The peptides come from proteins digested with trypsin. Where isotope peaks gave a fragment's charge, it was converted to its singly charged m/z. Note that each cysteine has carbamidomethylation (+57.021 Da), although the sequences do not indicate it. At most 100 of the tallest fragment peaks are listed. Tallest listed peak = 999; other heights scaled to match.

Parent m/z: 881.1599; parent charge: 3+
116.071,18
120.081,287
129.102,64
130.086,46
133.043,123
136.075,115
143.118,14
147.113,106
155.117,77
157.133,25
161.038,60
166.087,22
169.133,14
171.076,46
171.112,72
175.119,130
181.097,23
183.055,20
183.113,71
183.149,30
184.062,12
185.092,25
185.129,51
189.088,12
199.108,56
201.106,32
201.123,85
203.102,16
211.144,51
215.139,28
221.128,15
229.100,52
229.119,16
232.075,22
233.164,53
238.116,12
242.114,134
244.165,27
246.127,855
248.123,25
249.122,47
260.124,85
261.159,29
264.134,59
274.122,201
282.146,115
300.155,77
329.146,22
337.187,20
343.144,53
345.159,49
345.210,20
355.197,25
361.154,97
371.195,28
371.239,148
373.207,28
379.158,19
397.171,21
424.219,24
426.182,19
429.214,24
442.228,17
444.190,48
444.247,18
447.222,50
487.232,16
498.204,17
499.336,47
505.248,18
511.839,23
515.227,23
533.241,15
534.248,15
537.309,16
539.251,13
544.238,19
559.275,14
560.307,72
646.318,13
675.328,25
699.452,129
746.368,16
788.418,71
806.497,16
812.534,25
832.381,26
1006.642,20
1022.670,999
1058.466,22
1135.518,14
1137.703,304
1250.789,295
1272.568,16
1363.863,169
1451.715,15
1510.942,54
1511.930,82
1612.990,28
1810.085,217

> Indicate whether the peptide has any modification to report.
No, none to report.

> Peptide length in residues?
The peptide is 24 residues long.

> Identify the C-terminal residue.
Residue: arginine (R).

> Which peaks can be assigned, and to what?
175.119 = y1 +R; 371.239 = y3 +PV; 499.336 = y4 +K; 699.452 = y6 +SL; 812.534 = y7 +L; 1022.670 = y9 +PL; 511.839 = y9 2+; 1137.703 = y10 +D; 1250.789 = y11 +L; 1363.863 = y12 +L; 1510.942 = y13 +F; 806.497 = y14 2+ +T; 1810.085 = y16 +PT; 274.122 = b2 +CI; 361.154 = b3 +S; 533.241 = b5 +TA; 646.318 = b6 +L; 832.381 = b8 +AD; 343.144 = b3-H2O; 444.190 = b4-H2O; 515.227 = b5-H2O; 133.043 = a1; 246.127 = a2; 157.133 = int AL-CO; 171.076 = int ST-H2O; 171.112 = int PT-CO; 181.097 = int PT-H2O; 183.113 = int IS-H2O; 183.149 = int PL-CO; 185.092 = int TT-H2O; 185.129 = int AL; 189.088 = int ST; 199.108 = int PT; 201.123 = int IS; 203.102 = int TT; 211.144 = int PL; 221.128 = int TF-CO; 229.119 = int LD; 233.164 = int FL-CO; 242.114 = int STA-H2O; 249.122 = int TF; 260.124 = int STA; 261.159 = int FL; 300.155 = int LAD; 371.195 = int ALAD; 373.207 = int ISTA; 447.222 = int PTTF; 560.307 = int PTTFL; 120.081 = immonium F

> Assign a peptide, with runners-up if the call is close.
CISTALADPTTFLLDPLLSLKPVR
Confidence in the match: very strong, 99%
Other candidates: nothing close

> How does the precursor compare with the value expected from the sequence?
The mass error is +0.7 ppm, as the calculated m/z is 881.1593.

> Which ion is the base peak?
The peak at m/z 1022.670 is y9: the last 9 residues (PLLSLKPVR), charge 1+.